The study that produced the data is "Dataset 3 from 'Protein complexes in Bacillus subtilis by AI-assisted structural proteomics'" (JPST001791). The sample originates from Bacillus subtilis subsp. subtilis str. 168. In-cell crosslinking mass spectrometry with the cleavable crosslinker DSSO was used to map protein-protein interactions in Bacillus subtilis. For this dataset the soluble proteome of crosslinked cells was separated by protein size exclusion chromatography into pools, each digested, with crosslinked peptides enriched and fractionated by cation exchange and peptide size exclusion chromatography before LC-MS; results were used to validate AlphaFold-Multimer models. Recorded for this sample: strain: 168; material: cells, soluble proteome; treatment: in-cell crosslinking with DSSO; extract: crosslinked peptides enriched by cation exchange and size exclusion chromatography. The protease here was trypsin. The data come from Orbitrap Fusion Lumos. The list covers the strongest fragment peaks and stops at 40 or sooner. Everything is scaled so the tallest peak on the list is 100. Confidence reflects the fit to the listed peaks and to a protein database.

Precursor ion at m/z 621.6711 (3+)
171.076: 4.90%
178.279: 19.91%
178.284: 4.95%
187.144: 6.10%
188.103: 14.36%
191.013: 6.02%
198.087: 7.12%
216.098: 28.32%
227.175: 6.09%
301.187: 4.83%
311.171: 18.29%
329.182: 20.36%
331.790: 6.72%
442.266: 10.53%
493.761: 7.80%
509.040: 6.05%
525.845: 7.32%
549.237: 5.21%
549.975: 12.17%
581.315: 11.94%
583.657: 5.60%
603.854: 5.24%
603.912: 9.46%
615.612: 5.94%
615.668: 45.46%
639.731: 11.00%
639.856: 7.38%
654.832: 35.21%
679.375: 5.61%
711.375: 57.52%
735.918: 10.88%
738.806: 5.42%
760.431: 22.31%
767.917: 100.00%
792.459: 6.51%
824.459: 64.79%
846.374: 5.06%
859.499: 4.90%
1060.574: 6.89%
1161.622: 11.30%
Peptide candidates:
1) NTILIM(ox)TSNVGASELKR [99%]
Monoisotopic mass: 1861.9931 Da; Precursor mass error: -0.9 ppm; Bond coverage: 9 of 16; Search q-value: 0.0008; From protein: Negative regulator of genetic competence ClpC/MecB (clpC, P37571); Species: Bacillus subtilis; Precursor neutral mass: 1861.991 Da
Explained peaks:
171.076: 4.90% [?]
178.279: 19.91% [?]
178.284: 4.95% [?]
187.144: 6.10% [?]
188.103: 14.36% [a2]
191.013: 6.02% [?]
198.087: 7.12% [b2-H2O]
216.098: 28.32% [b2]
227.175: 6.09% [internal IL]
301.187: 4.83% [a3]
311.171: 18.29% [b3-H2O]
329.182: 20.36% [b3]
331.790: 6.72% [?]
442.266: 10.53% [b4]
493.761: 7.80% [?]
509.040: 6.05% [?]
525.845: 7.32% [?]
549.237: 5.21% [?]
549.975: 12.17% [y15^3]
581.315: 11.94% [y11^2]
583.657: 5.60% [y16^3]
603.854: 5.24% [?]
603.912: 9.46% [?]
615.612: 5.94% [?]
615.668: 45.46% [precursor-H2O^3]
639.731: 11.00% [?]
639.856: 7.38% [?]
654.832: 35.21% [y12^2]
679.375: 5.61% [y13-CH4SO^2]
711.375: 57.52% [y13^2]
735.918: 10.88% [y14-CH4SO^2]
738.806: 5.42% [?]
760.431: 22.31% [y7]
767.917: 100.00% [y14^2]
792.459: 6.51% [y15-CH4SO^2]
824.459: 64.79% [y15^2]
846.374: 5.06% [?]
859.499: 4.90% [y8]
1060.574: 6.89% [y10]
1161.622: 11.30% [y11]